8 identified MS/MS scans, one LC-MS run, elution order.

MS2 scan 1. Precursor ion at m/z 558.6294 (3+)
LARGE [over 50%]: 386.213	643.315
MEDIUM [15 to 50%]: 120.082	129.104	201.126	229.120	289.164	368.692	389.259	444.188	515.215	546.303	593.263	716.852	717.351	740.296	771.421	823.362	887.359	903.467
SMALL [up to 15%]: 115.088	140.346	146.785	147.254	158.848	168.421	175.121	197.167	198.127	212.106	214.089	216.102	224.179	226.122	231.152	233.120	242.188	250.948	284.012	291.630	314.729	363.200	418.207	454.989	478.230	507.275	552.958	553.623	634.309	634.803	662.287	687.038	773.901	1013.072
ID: KLFPNTSDPQKENR
Match confidence: 99%
Other candidates: none
Mods: none
Mass error: +7.8 ppm
Bond coverage: 7 of 13
Protein match: Mucin-15 (MUC15, Q8N387)
Measured neutral mass: 1672.866 Da
Peak identities: 120.082: imm. F; 175.121: y1; 198.127: int PQ-CO; 212.106: int PN; 216.102: int NT; 224.179: b2-H2O; 226.122: int PQ; 242.188: b2; 289.164: y2; 386.213: y6²⁺; 389.259: b3; 418.207: y3; 478.230: y8-H2O²⁺; 515.215: int PNTSD; 546.303: y4; 552.958: precursor-NH3³⁺; 634.309: y11-H2O²⁺; 634.803: y11-NH3²⁺; 643.315: y11²⁺; 716.852: y12²⁺; 717.351: y12²⁺ iso1; 771.421: y6; 903.467: b8

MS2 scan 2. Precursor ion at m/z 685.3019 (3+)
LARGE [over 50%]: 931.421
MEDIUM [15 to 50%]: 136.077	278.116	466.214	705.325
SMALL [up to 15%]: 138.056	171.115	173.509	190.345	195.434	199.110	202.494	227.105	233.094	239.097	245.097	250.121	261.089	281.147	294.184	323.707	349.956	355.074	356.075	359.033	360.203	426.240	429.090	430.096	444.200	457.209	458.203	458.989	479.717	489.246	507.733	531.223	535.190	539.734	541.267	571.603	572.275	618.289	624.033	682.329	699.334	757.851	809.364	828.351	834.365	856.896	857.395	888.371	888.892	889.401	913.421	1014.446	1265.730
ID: YNPTLNDSAM[Oxidation]PESEENAR
Match confidence: 90%
Other candidates: none
Mods: oxidation on M10
Mass error: +7.0 ppm
Bond coverage: 8 of 17
Protein match: Mucin-15 (MUC15, Q8N387)
Measured neutral mass: 2052.884 Da
Peak identities: 136.077: imm. Y; 171.115: int PT-CO; 199.110: int PT; 227.105: int PE; 245.097: int M[Oxidation]P; 250.121: a2; 261.089: b2-NH3; 278.116: b2; 360.203: y3; 426.240: int NPTL; 457.209: y8-H2O²⁺; 458.203: b4-H2O; 466.214: y8²⁺; 489.246: y4; 507.733: y9-CH4SO²⁺; 531.223: y9-NH3²⁺; 539.734: y9²⁺; 541.267: int PTLND; 572.275: b5-NH3; 618.289: y5; 705.325: y6; 834.365: y7; 856.896: y16-CH4SO²⁺; 888.371: b8-NH3; 888.892: y16²⁺; 889.401: y16²⁺ iso1; 931.421: y8

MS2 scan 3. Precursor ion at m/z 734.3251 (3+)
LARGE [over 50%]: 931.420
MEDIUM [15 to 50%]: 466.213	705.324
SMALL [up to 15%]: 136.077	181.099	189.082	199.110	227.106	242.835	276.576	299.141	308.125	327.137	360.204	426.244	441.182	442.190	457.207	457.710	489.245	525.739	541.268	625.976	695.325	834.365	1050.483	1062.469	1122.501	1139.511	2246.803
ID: YYNPTLNDSAMPESEENAR
Match confidence: 90%
Other candidates: none
Mods: none
Mass error: +7.1 ppm
Bond coverage: 8 of 18
Protein match: Mucin-15 (MUC15, Q8N387)
Measured neutral mass: 2199.953 Da
Peak identities: 136.077: imm. Y; 181.099: int PT-H2O; 199.110: int PT; 227.106: int PE; 299.141: a2; 327.137: b2; 360.204: y3; 441.182: b3; 457.207: y8-H2O²⁺; 457.710: y8-H2O²⁺ iso1; 466.213: y8²⁺; 489.245: y4; 541.268: int PTLND; 705.324: y6; 834.365: y7; 931.420: y8; 1062.469: y9; 1139.511: b10

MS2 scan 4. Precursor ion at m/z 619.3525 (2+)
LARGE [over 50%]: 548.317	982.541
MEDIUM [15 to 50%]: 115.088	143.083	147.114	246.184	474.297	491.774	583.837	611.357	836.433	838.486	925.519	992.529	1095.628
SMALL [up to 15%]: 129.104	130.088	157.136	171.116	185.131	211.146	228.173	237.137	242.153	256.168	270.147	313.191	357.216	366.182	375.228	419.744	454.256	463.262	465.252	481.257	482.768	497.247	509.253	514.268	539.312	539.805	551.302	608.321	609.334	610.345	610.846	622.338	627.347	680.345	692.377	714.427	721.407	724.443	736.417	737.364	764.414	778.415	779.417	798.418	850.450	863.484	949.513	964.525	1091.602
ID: AALGSNLHVEVK
Match confidence: 99%
Other candidates: none
Mods: none
Mass error: +6.3 ppm
Bond coverage: 11 of 11
Protein match: Butyrophilin subfamily 3 member A2 (BTN3A2, P78410)
Measured neutral mass: 1236.690 Da
Peak identities: 115.088: a2; 129.104: y1-H2O; 130.088: y1-NH3; 143.083: b2; 147.114: y1; 157.136: int AL-CO; 171.116: int LG; 185.131: int AL; 228.173: a3; 237.137: int HV; 242.153: int ALG; 246.184: y2; 256.168: b3; 313.191: b4; 357.216: y3-H2O; 366.182: int HVE; 375.228: y3; 419.744: y7²⁺; 454.256: y8-H2O²⁺; 463.262: y8²⁺; 465.252: int HVEV; 474.297: y4; 482.768: y9-H2O²⁺; 491.774: y9²⁺; 514.268: b6; 539.312: y10-H2O²⁺; 539.805: y10-NH3²⁺; 548.317: y10²⁺; 583.837: y11²⁺; 610.345: precursor-H2O²⁺; 610.846: precursor-NH3²⁺; 611.357: y5; 627.347: b7; 724.443: y6; 736.417: a8; 764.414: b8; 838.486: y7; 863.484: b9; 925.519: y8; 964.525: y9-H2O; 982.541: y9; 992.529: b10; 1091.602: b11; 1095.628: y10

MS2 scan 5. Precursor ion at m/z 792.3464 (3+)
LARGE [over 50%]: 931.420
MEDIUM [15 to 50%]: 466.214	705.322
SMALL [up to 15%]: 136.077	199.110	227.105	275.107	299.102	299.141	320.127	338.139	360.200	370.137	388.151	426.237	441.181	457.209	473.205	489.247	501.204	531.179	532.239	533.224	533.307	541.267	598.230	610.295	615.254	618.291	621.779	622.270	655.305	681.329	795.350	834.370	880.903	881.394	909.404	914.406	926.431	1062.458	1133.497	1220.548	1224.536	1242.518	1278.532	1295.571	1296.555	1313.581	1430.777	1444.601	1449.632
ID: SSYYNPTLNDSAMPESEENAR
Match confidence: 99%
Other candidates: none
Mods: none
Mass error: +6.5 ppm
Bond coverage: 13 of 20
Protein match: Mucin-15 (MUC15, Q8N387)
Measured neutral mass: 2374.017 Da
Peak identities: 136.077: imm. Y; 199.110: int PT; 227.105: int PE; 320.127: b3-H2O; 338.139: b3; 360.200: y3; 388.151: int NDSA; 426.237: int NPTL; 441.181: int YYN; 457.209: y8-H2O²⁺; 466.214: y8²⁺; 473.205: a4; 489.247: y4; 501.204: b4; 541.267: int PTLND; 598.230: b5-NH3; 615.254: b5; 618.291: y5; 705.322: y6; 795.350: b7-H2O; 834.370: y7; 880.903: y16²⁺; 909.404: b8-NH3; 914.406: y8-NH3; 926.431: b8; 931.420: y8; 1062.458: y9; 1133.497: y10; 1220.548: y11; 1224.536: b11-H2O; 1242.518: b11; 1295.571: b12-H2O; 1296.555: b12-NH3; 1313.581: b12; 1444.601: b13

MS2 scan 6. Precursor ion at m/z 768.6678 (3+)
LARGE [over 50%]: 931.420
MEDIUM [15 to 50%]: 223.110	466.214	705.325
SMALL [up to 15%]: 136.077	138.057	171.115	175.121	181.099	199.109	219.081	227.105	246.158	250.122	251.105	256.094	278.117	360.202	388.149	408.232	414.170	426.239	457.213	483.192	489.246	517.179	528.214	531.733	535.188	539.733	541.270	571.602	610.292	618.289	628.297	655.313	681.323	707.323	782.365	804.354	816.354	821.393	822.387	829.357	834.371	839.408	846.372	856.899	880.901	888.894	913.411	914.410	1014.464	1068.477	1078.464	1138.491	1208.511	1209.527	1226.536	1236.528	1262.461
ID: SYYNPTLNDSAM[Oxidation]PESEENAR
Match confidence: 99%
Other candidates: none
Mods: oxidation on M12
Mass error: +7.3 ppm
Bond coverage: 14 of 19
Protein match: Mucin-15 (MUC15, Q8N387)
Measured neutral mass: 2302.982 Da
Peak identities: 136.077: imm. Y; 171.115: int PT-CO; 175.121: y1; 181.099: int PT-H2O; 199.109: int PT; 219.081: int AM[Oxidation]; 223.110: a2; 227.105: int PE; 246.158: y2; 250.122: int YN-CO; 251.105: b2; 278.117: int YN; 360.202: y3; 388.149: int NDSA; 414.170: b3; 426.239: int NPTL; 457.213: y8-H2O²⁺; 466.214: y8²⁺; 489.246: y4; 528.214: b4; 539.733: y9²⁺; 541.270: int PTLND; 618.289: y5; 628.297: int PTLNDS; 705.325: y6; 816.354: y7-H2O; 821.393: b7-H2O; 834.371: y7; 839.408: b7; 856.899: y16-CH4SO²⁺; 888.894: y16²⁺; 913.411: y8-H2O; 931.420: y8; 1014.464: y9-CH4SO; 1068.477: b9; 1078.464: y9; 1138.491: b10-NH3; 1209.527: b11-NH3; 1226.536: b11; 1236.528: y11

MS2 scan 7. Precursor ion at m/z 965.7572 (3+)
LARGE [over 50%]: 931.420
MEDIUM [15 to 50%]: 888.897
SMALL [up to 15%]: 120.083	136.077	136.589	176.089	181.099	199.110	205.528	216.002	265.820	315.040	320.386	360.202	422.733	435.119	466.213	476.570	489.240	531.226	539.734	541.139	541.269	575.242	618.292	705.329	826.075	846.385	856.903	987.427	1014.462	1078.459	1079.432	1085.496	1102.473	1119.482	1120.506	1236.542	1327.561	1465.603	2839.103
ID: VSFGNSSYYNPTLNDSAM[Oxidation]PESEENAR
Match confidence: 90%
Other candidates: none
Mods: oxidation on M18
Mass error: +6.8 ppm
Bond coverage: 10 of 25
Protein match: Mucin-15 (MUC15, Q8N387)
Measured neutral mass: 2894.250 Da
Peak identities: 120.083: imm. F; 136.077: imm. Y; 181.099: int PT-H2O; 199.110: int PT; 360.202: y3; 466.213: y8²⁺; 489.240: y4; 531.226: y9-NH3²⁺; 539.734: y9²⁺; 541.269: int PTLND; 575.242: y10²⁺; 618.292: y5; 705.329: y6; 856.903: y16-CH4SO²⁺; 888.897: y16²⁺; 931.420: y8; 987.427: b9-H2O; 1014.462: y9-CH4SO; 1078.459: y9; 1085.496: y10-CH4SO; 1102.473: b10-NH3; 1119.482: b10; 1236.542: y11; 1465.603: y13

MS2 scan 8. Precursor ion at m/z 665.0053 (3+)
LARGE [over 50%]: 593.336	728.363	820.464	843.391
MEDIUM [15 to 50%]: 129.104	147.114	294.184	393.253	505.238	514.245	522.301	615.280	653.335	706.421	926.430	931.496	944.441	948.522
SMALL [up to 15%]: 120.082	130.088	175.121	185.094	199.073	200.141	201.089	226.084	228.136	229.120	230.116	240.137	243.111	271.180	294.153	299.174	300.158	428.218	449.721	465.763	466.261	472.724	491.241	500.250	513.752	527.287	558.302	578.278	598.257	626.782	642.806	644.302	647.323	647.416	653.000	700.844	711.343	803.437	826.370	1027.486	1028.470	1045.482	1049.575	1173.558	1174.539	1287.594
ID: KENQDIN[Deamidated]TTQNIAEVFK
Match confidence: 99%
Other candidates: none
Mods: deamidation on N7
Mass error: +7.1 ppm
Bond coverage: 13 of 16
Protein match: Mucin-15 (MUC15, Q8N387)
Measured neutral mass: 1991.994 Da
Peak identities: 120.082: imm. F; 129.104: y1-H2O; 130.088: y1-NH3; 147.114: y1; 200.141: int NI-CO; 201.089: int AE; 228.136: int NI; 229.120: int DI; 230.116: int TQ; 240.137: b2-H2O; 243.111: int NQ; 294.184: y2; 299.174: int NIA; 300.158: int AEV; 393.253: y3; 428.218: int NIAE; 465.763: y8-H2O²⁺; 466.261: y8-H2O²⁺ iso1; 472.724: b8²⁺; 500.250: b4; 514.245: b9-H2O²⁺; 522.301: y4; 578.278: b10-H2O²⁺; 593.336: y5; 598.257: b5-NH3; 615.280: b5; 644.302: b11²⁺; 700.844: b12²⁺; 706.421: y6; 711.343: b6-NH3; 728.363: b6; 803.437: y7-NH3; 820.464: y7; 826.370: b7-NH3; 843.391: b7; 926.430: b8-H2O; 931.496: y8-NH3; 944.441: b8; 948.522: y8; 1027.486: b9-H2O; 1028.470: b9-NH3; 1045.482: b9; 1049.575: y9; 1173.558: b10; 1287.594: b11

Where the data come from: This sample is of Homo sapiens origin. Note that fragmentation was by HCD.